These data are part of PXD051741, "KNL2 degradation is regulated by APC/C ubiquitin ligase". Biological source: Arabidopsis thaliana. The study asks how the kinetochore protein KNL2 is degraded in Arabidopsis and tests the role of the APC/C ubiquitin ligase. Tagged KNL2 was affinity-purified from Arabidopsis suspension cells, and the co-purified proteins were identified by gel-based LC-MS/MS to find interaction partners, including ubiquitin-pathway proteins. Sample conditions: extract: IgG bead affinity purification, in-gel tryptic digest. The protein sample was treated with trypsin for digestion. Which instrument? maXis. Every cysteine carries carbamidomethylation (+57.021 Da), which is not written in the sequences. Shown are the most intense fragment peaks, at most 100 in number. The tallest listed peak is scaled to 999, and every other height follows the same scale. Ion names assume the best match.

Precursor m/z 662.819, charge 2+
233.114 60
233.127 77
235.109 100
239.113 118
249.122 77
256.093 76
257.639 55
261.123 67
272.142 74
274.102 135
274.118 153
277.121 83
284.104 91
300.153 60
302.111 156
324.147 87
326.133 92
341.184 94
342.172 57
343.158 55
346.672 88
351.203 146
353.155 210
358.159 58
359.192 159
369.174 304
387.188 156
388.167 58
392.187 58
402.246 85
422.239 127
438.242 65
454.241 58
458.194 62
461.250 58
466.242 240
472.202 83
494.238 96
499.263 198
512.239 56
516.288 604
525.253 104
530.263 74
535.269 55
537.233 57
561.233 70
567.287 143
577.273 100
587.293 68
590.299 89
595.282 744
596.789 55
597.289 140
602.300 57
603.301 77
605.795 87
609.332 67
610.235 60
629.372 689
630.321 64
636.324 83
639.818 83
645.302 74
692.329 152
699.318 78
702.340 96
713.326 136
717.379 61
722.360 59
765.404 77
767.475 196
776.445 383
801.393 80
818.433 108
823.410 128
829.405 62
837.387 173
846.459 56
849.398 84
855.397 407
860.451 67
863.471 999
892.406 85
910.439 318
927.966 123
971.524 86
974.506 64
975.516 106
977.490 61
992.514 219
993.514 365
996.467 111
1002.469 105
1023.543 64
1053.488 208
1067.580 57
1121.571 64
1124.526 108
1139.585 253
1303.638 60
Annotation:
351.20 y3
422.24 y4
722.36 y6
823.41 y7
910.44 y8
302.11 b2
596.79 y10-NH3^2+
284.10 b2-H2O
274.12 a2
Putative peptide: DWLSTNWAGFK
Confidence: probable, 90%
Not ruled out: none
Bonds covered: 6 of 10 | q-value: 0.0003 | Measured neutral mass: 1323.623 Da | Residues whose order the peaks leave open: D1-W2, N6-W7, G9-K11